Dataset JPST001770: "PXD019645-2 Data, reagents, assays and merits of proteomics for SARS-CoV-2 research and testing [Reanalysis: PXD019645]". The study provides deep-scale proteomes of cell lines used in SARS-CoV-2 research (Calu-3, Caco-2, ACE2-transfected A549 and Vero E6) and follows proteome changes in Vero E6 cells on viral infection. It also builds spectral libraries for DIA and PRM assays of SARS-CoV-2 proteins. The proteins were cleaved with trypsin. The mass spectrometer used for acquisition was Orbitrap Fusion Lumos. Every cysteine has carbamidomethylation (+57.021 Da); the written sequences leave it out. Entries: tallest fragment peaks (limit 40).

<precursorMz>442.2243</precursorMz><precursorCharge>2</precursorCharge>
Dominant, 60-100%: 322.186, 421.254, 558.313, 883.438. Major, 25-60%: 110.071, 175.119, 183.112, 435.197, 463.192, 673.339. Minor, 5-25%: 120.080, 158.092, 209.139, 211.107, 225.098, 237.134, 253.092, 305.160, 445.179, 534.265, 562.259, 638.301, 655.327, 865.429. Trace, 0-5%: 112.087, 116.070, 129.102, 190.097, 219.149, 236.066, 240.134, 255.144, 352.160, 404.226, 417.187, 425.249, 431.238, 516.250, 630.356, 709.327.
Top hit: [-17.0265]-QVDHVFR [secure]
Elemental formula: C40H58N12O11; Monoisotopic mass: 882.4348 Da; Bonds covered: 5 of 6; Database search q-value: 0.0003; Neutral mass: 882.434 Da
What each peak is: y1 +R 175.119; y2 +F 322.186; y3 +V 421.254; y4 +H 558.313; y5 +D 673.339; b2 +[-17.0265]-QV 211.107; b4 +DH 463.192; b5 +V 562.259; b6 +F 709.327; y1-NH3 158.092; y2-NH3 305.160; y3-NH3 404.226; y5-H2O 655.327; b4-H2O 445.179; a2 183.112; a4 435.197; a5 534.265; prec 883.438; internal-HV-CO 209.139; internal-DH-CO 225.098; internal-HV 237.134; internal-DH 253.092; internal-VDH 352.160; H immonium 110.071; R-NH3 immonium 112.087; F immonium 120.080